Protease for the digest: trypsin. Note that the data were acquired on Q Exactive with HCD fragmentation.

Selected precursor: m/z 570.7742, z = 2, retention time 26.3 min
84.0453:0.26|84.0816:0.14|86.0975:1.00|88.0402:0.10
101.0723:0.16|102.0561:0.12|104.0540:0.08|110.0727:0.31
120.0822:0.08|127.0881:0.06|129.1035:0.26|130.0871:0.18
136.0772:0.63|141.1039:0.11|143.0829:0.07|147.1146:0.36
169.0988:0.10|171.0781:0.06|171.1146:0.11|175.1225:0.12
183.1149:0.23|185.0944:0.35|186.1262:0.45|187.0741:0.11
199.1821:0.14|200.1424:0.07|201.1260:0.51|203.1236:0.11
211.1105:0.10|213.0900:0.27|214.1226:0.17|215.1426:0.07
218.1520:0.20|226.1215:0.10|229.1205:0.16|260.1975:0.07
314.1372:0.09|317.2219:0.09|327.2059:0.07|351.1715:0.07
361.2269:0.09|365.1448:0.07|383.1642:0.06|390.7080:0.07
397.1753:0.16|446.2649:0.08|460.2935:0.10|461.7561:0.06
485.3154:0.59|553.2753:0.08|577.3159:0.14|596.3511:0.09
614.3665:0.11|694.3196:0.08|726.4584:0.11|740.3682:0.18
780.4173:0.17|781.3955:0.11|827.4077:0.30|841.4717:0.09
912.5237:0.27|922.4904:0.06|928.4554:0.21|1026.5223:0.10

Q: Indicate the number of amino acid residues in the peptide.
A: Length: 10 residues.

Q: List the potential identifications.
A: DPTSYMEVAK
Match confidence: 99%
Not ruled out: none

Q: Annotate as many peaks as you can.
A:
immonium Y	136.0772
y_2-NH3+	201.1260
y_1+	147.1146
a_2+	185.0944
y_7+	827.4077
b_2+	213.0900
immonium E-H2O	84.0453
y_1-H2O+	129.1035
y_8+	928.4554
y_2+	218.1520
y_1-NH3+	130.0871
y_6+	740.3682
immonium K-NH3	84.0816
y_5+	577.3159
immonium E	102.0561
a_1+	88.0402
y_3+	317.2219
b_3+	314.1372
immonium M	104.0540
y_4+	446.2649
y_2-H2O+	200.1424
b_4-H2O+	383.1642

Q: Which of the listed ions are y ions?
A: y1, y2, y3, y4, y5, y6, y7 and y8.